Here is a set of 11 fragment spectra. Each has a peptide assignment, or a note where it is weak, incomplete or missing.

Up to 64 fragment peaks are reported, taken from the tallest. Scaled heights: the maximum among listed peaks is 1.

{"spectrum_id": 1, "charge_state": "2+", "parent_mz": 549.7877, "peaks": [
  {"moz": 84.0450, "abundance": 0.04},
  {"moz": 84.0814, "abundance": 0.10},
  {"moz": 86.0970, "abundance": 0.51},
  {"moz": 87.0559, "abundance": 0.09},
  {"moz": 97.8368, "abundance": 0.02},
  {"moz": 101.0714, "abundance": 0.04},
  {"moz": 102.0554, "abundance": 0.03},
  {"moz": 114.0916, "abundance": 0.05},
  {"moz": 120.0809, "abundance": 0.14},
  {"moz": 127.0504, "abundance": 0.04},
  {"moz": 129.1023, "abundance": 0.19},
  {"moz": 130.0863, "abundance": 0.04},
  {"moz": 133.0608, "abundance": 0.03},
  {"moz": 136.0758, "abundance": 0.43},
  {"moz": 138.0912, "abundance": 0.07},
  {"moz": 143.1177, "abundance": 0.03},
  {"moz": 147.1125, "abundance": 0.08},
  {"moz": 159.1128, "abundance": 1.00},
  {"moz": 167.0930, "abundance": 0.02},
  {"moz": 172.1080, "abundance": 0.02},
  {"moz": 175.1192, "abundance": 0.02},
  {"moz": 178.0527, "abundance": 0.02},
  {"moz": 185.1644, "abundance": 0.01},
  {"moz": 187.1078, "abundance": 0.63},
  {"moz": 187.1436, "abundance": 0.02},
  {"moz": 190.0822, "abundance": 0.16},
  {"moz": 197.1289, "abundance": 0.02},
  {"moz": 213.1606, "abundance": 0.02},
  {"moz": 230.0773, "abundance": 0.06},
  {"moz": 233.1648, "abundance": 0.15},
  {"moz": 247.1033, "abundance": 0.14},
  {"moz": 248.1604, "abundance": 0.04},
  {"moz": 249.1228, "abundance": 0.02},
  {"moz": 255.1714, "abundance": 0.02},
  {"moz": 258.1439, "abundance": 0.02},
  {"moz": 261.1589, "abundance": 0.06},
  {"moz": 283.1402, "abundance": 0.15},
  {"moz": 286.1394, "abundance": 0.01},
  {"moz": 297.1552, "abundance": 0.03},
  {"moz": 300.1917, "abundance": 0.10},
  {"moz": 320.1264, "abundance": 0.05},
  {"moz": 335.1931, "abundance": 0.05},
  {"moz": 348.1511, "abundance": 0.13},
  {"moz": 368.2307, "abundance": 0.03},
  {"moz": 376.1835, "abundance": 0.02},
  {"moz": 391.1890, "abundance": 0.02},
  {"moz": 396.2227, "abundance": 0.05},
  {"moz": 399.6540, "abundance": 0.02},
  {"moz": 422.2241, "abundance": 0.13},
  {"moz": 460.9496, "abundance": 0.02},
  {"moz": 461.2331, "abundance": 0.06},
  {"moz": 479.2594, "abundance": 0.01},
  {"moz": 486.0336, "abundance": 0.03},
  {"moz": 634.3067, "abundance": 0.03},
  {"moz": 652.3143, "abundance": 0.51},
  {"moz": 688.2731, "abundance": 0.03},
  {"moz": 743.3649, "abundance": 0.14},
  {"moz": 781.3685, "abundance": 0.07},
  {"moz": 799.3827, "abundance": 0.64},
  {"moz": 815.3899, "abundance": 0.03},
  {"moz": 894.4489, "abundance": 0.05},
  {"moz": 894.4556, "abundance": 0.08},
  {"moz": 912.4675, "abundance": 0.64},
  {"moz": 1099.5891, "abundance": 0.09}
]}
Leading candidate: SVLFTESSTK (almost certain, 99%)
Annotation: imm(E-H2O) at 84.0450, imm(K-NH3) at 84.0814, imm(L/I) at 86.0970, imm(E) at 102.0554, imm(F) at 120.0809, y1-H2O at 129.1023, y1-NH3 at 130.0863, y1 at 147.1125, a2 at 159.1128, int VL-CO at 185.1644, b2 at 187.1078, int VL at 213.1606, int LF-CO at 233.1648, y2 at 248.1604, int FT at 249.1228, int LF at 261.1589, b3 at 300.1917, y3 at 335.1931, y7-H2O^2 at 391.1890, y4 at 422.2241, y6-H2O at 634.3067, y6 at 652.3143, y7-H2O at 781.3685, y7 at 799.3827, y8-H2O at 894.4556, y8 at 912.4675

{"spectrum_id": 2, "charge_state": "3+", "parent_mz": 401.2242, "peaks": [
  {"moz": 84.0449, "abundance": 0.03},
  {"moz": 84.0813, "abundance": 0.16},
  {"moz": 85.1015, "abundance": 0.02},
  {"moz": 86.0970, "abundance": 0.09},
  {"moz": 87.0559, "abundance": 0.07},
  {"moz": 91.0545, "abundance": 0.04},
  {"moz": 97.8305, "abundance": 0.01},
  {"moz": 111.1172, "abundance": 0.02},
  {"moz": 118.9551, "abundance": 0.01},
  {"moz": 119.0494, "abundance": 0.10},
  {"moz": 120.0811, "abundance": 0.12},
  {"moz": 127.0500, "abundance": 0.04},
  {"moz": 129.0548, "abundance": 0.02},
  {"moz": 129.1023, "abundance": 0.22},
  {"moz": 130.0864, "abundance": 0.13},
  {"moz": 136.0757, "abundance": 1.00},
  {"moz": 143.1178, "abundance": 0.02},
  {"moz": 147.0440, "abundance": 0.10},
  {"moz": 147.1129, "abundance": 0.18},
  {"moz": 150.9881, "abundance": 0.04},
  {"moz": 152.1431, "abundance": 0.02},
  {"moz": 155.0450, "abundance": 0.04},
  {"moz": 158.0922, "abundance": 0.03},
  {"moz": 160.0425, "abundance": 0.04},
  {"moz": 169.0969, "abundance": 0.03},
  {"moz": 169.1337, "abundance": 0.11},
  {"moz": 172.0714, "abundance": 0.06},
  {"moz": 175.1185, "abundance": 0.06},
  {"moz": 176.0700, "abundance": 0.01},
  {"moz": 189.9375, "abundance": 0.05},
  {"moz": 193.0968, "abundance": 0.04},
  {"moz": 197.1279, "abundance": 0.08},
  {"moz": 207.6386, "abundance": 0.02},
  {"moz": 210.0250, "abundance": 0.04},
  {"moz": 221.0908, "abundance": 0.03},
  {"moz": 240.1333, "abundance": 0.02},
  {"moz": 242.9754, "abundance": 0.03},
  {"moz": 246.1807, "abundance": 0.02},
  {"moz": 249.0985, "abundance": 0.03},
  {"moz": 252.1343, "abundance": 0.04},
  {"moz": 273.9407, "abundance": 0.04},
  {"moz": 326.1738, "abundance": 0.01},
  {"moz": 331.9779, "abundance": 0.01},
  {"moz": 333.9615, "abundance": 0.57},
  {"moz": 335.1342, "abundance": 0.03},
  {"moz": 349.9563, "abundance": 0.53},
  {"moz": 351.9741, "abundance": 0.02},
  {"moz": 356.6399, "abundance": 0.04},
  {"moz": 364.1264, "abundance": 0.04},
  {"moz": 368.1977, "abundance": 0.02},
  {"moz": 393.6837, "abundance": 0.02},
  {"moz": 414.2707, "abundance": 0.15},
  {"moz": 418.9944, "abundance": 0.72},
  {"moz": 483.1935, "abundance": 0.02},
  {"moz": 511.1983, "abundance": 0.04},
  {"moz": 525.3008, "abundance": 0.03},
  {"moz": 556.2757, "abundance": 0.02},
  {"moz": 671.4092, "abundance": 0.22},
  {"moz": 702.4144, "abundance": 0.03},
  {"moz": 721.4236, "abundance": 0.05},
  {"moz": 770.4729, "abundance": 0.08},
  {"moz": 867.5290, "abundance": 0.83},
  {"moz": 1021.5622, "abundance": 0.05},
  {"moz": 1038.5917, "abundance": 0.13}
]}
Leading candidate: YGNPVEKPAVK (almost certain, 99%)
Annotation: imm(E-H2O) at 84.0449, imm(K-NH3) at 84.0813, imm(N) at 87.0559, y1-H2O at 129.1023, y1-NH3 at 130.0864, imm(Y) at 136.0757, y1 at 147.1129, int PA at 169.0969, int PV-CO at 169.1337, int GN at 172.0714, a2 at 193.0968, int PV at 197.1279, y4^2 at 207.6386, b2 at 221.0908, y2 at 246.1807, b3 at 335.1342, y4 at 414.2707, y6 at 671.4092, y7 at 770.4729, y8 at 867.5290, y10-NH3 at 1021.5622, y10 at 1038.5917

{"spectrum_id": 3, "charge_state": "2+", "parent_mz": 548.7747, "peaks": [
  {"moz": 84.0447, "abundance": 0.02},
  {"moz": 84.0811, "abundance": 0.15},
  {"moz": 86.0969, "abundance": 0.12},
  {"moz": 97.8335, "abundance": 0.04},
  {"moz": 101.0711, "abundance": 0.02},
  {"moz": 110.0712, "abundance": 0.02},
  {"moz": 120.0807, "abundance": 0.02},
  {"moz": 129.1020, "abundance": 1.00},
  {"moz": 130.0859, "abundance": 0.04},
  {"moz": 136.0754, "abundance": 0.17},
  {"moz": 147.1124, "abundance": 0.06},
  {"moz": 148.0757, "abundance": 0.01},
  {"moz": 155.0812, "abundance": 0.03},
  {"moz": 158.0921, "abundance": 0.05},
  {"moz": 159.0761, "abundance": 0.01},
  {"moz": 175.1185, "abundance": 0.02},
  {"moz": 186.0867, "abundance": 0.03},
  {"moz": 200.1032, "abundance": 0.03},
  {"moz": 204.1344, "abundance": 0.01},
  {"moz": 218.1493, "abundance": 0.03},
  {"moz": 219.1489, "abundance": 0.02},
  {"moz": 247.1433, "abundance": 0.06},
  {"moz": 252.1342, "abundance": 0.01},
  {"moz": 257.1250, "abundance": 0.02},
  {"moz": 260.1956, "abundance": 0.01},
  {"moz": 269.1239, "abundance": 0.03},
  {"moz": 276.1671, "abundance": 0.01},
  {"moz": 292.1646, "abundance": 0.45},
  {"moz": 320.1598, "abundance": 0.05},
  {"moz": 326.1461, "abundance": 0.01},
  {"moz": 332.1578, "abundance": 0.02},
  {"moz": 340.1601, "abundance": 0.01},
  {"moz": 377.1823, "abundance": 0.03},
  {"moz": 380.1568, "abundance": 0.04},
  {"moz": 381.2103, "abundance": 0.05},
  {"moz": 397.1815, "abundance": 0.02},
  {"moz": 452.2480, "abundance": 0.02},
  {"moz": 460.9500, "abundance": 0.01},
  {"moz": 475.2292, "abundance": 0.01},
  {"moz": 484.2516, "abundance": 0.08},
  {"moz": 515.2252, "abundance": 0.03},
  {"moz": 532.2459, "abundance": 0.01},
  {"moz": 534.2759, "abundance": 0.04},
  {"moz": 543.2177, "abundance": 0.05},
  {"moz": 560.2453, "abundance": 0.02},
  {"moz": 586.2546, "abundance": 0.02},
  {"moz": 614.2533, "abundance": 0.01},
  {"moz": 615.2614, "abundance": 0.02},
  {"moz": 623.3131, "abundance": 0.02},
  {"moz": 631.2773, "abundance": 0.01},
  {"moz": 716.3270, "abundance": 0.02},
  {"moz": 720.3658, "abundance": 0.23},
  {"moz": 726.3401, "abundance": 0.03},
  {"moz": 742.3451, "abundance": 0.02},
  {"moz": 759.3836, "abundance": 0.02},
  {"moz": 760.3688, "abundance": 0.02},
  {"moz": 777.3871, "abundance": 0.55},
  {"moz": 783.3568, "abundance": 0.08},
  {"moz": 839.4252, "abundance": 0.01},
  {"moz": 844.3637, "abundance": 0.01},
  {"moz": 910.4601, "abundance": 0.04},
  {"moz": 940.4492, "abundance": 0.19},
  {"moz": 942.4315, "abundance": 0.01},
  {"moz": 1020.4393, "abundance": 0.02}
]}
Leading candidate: none found

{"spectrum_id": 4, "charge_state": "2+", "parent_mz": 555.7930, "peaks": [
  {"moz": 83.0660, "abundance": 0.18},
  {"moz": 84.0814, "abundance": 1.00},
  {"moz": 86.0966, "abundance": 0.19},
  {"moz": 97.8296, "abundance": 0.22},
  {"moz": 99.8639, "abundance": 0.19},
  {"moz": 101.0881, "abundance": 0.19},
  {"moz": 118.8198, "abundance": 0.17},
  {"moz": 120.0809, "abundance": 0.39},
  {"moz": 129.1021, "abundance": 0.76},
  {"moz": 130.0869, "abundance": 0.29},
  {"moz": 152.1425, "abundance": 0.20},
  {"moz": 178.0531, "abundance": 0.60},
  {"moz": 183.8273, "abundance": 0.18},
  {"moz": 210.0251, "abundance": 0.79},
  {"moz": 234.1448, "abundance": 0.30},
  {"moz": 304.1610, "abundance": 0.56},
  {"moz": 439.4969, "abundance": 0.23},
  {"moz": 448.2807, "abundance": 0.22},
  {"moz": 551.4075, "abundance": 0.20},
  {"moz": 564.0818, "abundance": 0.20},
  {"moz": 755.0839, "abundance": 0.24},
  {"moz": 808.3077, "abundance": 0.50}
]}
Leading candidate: KDGTFNTLSK (about even, 60%)
Annotation: imm(K-NH3) at 84.0814, imm(L/I) at 86.0966, imm(F) at 120.0809, y1-H2O at 129.1021, y1-NH3 at 130.0869, y2 at 234.1448, y4 at 448.2807

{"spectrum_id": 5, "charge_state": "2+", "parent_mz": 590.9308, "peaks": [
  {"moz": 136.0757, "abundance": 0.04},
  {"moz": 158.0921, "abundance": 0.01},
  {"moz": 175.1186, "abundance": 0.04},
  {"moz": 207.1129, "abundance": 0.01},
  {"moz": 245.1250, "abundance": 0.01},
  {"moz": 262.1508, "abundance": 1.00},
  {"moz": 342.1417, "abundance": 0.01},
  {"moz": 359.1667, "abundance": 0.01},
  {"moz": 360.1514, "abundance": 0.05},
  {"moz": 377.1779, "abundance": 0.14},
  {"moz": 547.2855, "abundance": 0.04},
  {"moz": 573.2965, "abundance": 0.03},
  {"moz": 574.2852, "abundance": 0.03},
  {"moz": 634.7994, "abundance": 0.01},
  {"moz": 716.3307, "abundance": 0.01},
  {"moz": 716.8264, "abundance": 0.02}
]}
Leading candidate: unassigned

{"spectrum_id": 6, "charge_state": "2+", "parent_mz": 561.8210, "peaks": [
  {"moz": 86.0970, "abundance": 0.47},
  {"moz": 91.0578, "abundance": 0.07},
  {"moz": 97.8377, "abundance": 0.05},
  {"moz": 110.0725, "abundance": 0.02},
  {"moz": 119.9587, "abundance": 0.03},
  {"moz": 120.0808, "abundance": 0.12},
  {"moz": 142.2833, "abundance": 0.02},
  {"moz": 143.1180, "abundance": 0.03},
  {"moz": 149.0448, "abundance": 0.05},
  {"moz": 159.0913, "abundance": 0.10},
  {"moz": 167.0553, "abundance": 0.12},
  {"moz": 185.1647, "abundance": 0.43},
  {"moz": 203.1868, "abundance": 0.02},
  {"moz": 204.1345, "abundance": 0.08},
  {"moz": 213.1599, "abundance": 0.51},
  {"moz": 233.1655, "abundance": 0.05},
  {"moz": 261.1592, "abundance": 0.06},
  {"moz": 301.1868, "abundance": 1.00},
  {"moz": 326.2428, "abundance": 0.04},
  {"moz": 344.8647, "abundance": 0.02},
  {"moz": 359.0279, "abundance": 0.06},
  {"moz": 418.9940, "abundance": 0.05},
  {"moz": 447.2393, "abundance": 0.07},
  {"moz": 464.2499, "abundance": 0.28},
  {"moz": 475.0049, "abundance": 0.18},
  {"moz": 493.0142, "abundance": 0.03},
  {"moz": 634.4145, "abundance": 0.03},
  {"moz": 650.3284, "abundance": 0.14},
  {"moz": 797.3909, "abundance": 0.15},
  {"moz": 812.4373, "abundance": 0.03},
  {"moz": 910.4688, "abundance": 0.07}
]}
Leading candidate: no confident match

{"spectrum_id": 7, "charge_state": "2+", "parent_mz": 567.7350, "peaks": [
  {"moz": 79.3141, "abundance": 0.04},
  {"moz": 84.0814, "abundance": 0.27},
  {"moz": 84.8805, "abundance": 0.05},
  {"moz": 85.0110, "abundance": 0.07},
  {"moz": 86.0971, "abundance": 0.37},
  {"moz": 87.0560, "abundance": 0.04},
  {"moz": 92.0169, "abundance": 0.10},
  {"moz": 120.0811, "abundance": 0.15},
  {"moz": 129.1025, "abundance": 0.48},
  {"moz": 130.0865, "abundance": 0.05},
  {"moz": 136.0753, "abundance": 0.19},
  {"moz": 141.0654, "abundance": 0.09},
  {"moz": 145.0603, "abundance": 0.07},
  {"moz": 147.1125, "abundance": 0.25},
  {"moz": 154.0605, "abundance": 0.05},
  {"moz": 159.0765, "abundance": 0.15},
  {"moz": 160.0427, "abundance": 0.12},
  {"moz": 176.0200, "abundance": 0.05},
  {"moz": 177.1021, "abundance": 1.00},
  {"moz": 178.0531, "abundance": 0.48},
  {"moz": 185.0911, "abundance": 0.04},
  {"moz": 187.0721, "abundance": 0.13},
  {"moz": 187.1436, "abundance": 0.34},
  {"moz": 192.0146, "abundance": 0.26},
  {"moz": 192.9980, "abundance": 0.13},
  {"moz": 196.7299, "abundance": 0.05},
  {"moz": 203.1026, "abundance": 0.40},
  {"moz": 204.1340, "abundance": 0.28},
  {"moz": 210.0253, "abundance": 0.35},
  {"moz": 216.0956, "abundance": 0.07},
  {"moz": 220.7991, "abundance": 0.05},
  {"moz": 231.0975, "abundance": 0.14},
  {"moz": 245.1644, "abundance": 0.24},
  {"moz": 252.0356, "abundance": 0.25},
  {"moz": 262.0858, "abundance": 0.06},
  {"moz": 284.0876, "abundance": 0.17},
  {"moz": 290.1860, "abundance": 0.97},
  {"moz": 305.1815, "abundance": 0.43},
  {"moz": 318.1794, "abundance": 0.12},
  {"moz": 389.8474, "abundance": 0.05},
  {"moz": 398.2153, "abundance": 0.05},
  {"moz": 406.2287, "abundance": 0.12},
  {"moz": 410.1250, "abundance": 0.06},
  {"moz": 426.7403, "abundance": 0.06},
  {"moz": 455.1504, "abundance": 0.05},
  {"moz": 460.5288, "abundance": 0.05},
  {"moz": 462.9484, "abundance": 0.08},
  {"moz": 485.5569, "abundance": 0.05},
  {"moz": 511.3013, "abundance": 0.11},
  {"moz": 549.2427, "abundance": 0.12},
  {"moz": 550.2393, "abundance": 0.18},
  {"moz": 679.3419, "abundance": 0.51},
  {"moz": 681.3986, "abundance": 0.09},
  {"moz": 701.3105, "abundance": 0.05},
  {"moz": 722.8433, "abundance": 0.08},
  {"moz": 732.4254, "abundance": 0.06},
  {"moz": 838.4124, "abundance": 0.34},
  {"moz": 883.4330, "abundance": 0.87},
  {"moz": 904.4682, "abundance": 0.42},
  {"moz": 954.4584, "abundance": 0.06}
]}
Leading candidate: unidentified

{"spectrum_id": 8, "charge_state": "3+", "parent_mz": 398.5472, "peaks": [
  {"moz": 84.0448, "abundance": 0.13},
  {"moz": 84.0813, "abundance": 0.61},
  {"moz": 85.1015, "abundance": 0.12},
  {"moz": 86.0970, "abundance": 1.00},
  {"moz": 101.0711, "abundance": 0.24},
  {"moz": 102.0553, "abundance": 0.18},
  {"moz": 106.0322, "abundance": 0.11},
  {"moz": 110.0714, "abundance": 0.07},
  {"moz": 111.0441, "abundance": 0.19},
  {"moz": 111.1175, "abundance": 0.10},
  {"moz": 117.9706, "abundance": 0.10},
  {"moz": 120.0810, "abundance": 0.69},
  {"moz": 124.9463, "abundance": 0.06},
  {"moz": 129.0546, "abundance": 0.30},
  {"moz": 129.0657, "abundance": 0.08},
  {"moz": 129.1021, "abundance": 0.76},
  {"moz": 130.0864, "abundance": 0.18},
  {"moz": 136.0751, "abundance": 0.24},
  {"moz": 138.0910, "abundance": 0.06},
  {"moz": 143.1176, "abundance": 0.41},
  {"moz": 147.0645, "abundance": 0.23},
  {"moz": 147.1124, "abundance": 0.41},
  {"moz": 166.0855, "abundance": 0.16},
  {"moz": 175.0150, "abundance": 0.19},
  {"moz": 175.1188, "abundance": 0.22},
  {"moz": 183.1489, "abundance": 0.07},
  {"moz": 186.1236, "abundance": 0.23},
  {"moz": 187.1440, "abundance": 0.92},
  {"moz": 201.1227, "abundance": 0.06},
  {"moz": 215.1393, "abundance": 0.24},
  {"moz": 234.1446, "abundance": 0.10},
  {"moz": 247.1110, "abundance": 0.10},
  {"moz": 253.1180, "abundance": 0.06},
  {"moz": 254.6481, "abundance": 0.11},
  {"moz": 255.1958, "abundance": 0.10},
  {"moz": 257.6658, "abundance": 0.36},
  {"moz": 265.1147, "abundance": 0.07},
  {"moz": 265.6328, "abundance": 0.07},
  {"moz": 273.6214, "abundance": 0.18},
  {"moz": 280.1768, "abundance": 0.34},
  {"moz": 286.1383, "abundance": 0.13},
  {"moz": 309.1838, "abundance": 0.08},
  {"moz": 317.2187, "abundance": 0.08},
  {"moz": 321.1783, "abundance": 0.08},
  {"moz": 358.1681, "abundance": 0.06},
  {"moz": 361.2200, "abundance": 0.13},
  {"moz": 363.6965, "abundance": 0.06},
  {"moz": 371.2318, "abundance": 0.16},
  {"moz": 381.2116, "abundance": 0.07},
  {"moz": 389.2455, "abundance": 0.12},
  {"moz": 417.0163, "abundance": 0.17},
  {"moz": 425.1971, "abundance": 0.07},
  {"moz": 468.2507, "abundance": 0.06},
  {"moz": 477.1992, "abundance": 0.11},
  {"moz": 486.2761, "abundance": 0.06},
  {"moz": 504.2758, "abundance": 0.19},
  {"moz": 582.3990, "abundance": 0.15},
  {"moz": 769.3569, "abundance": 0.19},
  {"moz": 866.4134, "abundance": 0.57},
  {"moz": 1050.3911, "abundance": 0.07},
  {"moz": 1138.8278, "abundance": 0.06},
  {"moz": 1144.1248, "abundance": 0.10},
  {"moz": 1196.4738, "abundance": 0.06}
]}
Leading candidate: TILPGGENHQK (more likely than not, 80%)
Annotation: imm(E-H2O) at 84.0448, imm(K-NH3) at 84.0813, imm(L/I) at 86.0970, imm(Q) at 101.0711, imm(E) at 102.0553, imm(H) at 110.0714, y1-H2O at 129.1021, y1-NH3 at 130.0864, y2^2 at 138.0910, y1 at 147.1124, a2 at 187.1440, b2 at 215.1393, y8-NH3^2 at 425.1971, y7 at 769.3569, y8 at 866.4134

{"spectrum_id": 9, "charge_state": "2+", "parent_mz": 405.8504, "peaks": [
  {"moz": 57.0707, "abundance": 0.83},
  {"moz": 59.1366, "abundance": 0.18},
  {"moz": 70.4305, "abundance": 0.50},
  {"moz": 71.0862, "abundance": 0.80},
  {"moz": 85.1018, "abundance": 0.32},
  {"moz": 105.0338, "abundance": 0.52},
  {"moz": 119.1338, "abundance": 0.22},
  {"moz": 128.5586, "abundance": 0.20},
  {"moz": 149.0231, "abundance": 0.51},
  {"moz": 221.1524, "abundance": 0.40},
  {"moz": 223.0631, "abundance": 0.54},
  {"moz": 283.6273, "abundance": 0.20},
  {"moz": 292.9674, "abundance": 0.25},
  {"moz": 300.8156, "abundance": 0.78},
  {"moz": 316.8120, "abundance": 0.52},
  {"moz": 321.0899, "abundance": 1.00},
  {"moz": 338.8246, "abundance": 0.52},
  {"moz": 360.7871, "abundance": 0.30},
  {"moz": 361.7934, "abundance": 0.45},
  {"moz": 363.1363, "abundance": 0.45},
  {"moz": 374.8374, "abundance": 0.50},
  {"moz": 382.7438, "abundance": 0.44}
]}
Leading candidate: none found

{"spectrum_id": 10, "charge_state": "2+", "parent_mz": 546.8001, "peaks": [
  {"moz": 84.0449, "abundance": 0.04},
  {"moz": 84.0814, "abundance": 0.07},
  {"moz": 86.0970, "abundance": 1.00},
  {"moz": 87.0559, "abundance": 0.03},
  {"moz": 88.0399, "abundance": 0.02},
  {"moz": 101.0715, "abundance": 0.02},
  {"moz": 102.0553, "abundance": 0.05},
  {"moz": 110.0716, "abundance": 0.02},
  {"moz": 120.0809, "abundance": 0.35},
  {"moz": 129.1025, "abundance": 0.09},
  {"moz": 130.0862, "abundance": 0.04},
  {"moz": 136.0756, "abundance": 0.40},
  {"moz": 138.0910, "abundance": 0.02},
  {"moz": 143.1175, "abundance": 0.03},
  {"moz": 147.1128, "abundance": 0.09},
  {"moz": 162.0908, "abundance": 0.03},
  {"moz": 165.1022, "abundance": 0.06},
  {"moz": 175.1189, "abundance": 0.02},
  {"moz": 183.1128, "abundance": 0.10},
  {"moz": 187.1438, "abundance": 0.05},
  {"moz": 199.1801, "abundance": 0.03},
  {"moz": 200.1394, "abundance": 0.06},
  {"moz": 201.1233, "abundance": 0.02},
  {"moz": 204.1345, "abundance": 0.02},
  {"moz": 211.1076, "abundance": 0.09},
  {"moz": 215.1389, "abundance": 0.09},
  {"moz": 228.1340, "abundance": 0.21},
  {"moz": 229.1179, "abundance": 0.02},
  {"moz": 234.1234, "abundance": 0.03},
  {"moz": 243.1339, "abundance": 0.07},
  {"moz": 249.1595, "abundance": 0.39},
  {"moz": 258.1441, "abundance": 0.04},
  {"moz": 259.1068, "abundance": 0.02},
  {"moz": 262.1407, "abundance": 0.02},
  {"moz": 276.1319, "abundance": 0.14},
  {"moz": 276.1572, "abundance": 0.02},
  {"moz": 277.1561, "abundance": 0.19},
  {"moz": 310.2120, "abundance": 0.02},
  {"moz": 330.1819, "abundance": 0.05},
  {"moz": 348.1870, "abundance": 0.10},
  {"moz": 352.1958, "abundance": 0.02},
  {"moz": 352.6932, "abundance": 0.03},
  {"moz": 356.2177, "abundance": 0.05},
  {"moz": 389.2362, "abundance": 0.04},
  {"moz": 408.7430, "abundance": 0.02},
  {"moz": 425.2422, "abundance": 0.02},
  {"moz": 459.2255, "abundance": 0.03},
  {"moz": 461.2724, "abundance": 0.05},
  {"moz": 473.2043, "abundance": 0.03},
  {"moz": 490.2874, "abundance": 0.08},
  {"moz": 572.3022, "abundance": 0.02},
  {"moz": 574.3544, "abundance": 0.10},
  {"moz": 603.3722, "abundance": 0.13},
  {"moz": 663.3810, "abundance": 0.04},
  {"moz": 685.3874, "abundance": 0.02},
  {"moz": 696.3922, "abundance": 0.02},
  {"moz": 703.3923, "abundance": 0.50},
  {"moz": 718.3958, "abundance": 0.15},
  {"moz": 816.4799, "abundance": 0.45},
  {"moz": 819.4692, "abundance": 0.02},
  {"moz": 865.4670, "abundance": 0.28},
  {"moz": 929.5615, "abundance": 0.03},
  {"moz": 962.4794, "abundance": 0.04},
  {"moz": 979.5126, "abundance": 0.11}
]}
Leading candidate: LNFDLTIEK (almost certain, 99%)
Annotation: imm(E-H2O) at 84.0449, imm(K-NH3) at 84.0814, imm(L/I) at 86.0970, imm(N) at 87.0559, imm(D) at 88.0399, imm(E) at 102.0553, imm(F) at 120.0809, y1-H2O at 129.1025, y1-NH3 at 130.0862, y1 at 147.1128, int LT-CO at 187.1438, a2 at 200.1394, int DL-CO at 201.1233, b2-NH3 at 211.1076, int LT at 215.1389, b2 at 228.1340, int DL at 229.1179, int IE at 243.1339, y2-H2O at 258.1441, y2 at 276.1572, y3 at 389.2362, b4-NH3 at 473.2043, y4 at 490.2874, y5 at 603.3722, y6 at 718.3958, y7 at 865.4670, y8-NH3 at 962.4794, y8 at 979.5126

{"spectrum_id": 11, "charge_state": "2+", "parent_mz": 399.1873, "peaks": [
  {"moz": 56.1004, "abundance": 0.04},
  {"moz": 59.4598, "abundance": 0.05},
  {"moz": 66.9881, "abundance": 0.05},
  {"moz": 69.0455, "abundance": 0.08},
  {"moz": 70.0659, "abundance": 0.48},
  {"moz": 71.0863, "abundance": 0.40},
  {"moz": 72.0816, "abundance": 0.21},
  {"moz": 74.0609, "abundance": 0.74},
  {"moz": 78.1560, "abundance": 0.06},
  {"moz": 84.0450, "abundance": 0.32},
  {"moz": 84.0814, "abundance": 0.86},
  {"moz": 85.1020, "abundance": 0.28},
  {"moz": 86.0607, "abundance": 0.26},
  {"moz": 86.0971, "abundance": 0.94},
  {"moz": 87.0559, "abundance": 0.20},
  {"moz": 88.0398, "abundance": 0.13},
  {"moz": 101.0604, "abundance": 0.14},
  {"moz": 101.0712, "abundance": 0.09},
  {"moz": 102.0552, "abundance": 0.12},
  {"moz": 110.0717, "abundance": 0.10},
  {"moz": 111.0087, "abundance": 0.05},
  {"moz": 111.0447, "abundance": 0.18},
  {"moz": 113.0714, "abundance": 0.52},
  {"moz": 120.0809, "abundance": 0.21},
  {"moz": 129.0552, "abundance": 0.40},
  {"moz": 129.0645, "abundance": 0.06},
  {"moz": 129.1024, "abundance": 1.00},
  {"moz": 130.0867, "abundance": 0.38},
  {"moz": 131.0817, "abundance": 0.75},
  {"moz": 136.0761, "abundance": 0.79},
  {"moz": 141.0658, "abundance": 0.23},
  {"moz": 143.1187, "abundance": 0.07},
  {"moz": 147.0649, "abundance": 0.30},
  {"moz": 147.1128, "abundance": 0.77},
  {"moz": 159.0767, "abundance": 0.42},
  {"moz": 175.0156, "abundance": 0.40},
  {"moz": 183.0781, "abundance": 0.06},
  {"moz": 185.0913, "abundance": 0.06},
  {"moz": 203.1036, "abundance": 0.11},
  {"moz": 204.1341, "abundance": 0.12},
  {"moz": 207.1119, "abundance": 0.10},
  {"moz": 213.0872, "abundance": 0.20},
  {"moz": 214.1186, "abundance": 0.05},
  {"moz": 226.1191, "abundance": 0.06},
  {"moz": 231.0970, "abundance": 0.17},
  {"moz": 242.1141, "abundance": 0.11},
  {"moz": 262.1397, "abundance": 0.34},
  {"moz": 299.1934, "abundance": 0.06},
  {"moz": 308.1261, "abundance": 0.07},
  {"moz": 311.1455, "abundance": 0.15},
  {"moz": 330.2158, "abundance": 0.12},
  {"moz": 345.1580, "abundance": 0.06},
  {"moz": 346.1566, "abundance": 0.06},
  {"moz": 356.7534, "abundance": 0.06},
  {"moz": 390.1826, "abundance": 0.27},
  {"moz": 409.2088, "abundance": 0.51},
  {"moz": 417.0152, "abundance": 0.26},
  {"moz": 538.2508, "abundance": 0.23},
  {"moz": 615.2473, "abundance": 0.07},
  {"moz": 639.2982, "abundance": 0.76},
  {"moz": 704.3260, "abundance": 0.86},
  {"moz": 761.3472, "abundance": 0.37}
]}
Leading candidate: GTTEFDK (highly likely, 90%)
Annotation: imm(T) at 74.0609, imm(E-H2O) at 84.0450, imm(K-NH3) at 84.0814, imm(D) at 88.0398, imm(E) at 102.0552, imm(F) at 120.0809, y1-H2O at 129.1024, y1-NH3 at 130.0867, a2 at 131.0817, b2-H2O at 141.0658, y1 at 147.1128, b2 at 159.0767, b3-H2O at 242.1141, y2 at 262.1397, y5-H2O^2 at 311.1455, p-H2O^2 at 390.1826, y3 at 409.2088, y4 at 538.2508, y5 at 639.2982

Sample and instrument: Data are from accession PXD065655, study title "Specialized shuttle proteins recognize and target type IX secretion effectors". Source organism: Flavobacterium johnsoniae. Protease for the digest: trypsin. Spectra from Q Exactive Plus. Fragment peaks have been charge-reduced to 1+ wherever their charge could be determined.